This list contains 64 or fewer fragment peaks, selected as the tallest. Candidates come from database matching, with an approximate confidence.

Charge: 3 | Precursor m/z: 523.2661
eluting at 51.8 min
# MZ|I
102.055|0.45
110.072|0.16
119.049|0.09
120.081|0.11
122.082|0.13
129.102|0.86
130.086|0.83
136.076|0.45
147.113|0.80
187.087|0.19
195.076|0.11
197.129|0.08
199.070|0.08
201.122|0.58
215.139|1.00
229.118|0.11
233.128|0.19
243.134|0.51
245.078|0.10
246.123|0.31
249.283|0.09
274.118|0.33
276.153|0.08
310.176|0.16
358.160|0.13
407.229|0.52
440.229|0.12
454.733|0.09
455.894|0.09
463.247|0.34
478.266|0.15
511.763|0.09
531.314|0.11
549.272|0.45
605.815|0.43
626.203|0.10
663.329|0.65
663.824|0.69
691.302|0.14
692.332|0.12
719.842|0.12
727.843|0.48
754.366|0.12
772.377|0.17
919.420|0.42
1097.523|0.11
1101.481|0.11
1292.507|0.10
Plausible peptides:
1) LEDLGDQRYAPYK (99%)
Formula: C70H106N18O23; Precursor error: +5.5 ppm; Bond coverage: 9 of 12; Protein: Inositol 1,4,5-trisphosphate-gated calcium channel ITPR2 (ITPR2, Q14571); Species: Homo sapiens; Residues whose order the peaks leave open: G5-D6, Q7-Y9
Assignments: 215.139 = a2; 129.102 = y1-H2O; 130.086 = y1-NH3; 147.113 = y1; 663.329 = y11^2; 201.122 = int DL-CO; 407.229 = y3; 243.134 = b2; 727.843 = y12^2; 136.076 = imm. Y; 102.055 = imm. E; 549.272 = y9^2; 605.815 = y10^2; 463.247 = y7^2; 310.176 = y2; 478.266 = y4; 358.160 = b3; 229.118 = int DL; 245.078 = int ED; 454.733 = y7-NH3^2

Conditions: Sample from Homo sapiens. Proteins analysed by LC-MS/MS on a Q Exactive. Experimental condition: method: Q Exactive, LC-MS/MS. Protease: trypsin. The experiment used HCD for fragmentation.